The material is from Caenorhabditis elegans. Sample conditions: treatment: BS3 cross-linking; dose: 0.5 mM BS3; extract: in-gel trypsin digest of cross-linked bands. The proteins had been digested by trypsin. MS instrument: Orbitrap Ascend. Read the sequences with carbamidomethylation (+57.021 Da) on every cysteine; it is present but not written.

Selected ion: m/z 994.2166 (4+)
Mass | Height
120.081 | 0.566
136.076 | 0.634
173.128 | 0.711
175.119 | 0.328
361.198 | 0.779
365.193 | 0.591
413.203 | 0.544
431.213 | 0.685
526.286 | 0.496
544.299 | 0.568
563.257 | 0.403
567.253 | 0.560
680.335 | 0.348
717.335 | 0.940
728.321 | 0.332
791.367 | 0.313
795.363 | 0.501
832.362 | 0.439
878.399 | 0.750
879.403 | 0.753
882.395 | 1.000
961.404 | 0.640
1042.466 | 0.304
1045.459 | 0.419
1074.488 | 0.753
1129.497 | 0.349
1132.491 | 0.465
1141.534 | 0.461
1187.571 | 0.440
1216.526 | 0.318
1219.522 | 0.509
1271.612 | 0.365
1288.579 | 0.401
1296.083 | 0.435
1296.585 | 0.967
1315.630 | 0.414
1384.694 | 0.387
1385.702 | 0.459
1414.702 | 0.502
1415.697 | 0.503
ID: SITEIIAEADNNIPSEQIDKDIDSFSSYSDISDWR
Conf.: strong, 90%
Molecular formula: C171H261N43O66
Monoisotopic mass: 3972.8389 Da
Precursor mass error: -0.4 ppm
From protein: Condensin complex subunit 1 (dpy-28, Q9U2M1)
Position in protein: 47-81
Measured neutral mass: 3972.837 Da
Residues whose order the peaks leave open: S1-E4, I6-N12, P14-Y28, D30-I31, S32-D33
Fragment matches:
ion	m/z
immonium F	120.08
immonium Y	136.08
a2	173.13
y1	175.12
y2	361.20
b4-H2O	413.20
b4	431.21
b5-H2O	526.29
b5	544.30
y4	563.26
y6	791.37
y7	878.40
y7 M+1	879.40
b12	1271.61
b13	1384.69
b13 M+1	1385.70